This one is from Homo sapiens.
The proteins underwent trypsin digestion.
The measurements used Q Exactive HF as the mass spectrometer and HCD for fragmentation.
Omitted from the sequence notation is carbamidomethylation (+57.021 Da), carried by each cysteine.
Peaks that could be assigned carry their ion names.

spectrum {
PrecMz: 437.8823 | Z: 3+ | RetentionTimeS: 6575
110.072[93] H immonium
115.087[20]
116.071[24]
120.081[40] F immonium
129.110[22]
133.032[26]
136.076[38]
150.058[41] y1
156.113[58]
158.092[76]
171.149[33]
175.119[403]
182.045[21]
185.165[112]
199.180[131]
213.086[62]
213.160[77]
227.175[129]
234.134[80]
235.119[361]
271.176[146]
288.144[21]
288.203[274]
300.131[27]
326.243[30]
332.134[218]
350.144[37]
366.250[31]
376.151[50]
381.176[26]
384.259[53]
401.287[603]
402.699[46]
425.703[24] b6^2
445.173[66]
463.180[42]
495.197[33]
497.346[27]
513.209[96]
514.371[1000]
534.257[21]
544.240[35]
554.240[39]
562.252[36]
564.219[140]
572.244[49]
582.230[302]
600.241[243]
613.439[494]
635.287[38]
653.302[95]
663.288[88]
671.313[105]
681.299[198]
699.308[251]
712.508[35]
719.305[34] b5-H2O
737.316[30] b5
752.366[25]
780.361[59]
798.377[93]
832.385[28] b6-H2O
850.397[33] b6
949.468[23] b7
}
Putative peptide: EWHHFLVVNM (60%)